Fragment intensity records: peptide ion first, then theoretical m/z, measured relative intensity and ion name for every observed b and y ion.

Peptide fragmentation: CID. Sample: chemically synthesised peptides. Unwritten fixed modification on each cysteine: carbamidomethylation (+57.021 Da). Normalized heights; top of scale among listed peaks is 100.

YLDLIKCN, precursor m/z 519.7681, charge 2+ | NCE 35
277.155/28 b2
293.091/8 y2
381.694/1 y6²⁺
392.182/28 b3
421.186/39 y3
438.236/1 y7²⁺
453.741/2 b7²⁺
505.266/24 b4
534.270/35 y4
618.350/20 b5
647.354/19 y5
746.445/4 b6
762.381/100 y6
875.466/3 y7
906.475/7 b7

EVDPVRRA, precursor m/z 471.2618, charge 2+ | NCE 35
299.693/100 y5²⁺
348.687/2 b6²⁺
357.206/3 y6²⁺
406.741/13 y7²⁺
426.738/8 b7²⁺
696.367/2 b6

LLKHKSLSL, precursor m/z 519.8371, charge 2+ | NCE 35
219.134/17 y2
227.175/11 b2
332.218/3 y3
342.706/4 y6²⁺
354.232/3 b6²⁺
355.270/6 b3
406.753/78 y7²⁺
410.774/28 b7²⁺
419.250/39 y4
454.290/87 b8²⁺
463.295/100 y8²⁺
492.329/12 b4
547.345/18 y5
620.424/13 b5
684.404/98 y6
707.456/4 b6
812.499/47 y7
820.540/20 b7
907.572/5 b8
925.583/4 y8

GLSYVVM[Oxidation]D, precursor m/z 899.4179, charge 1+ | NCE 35
281.080/5 y2
380.149/38 y3
421.208/3 b4
479.217/18 y4
520.277/35 b5
619.345/71 b6
642.280/26 y5
729.312/28 y6
766.380/100 b7
842.396/9 y7

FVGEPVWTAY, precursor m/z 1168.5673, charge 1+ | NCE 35
433.208/5 b4
530.261/11 b5
540.245/9 y4
629.329/45 b6
736.366/90 y6
815.409/68 b7
865.409/5 y7
916.456/52 b8
922.430/19 y8
987.493/100 b9
1021.499/3 y9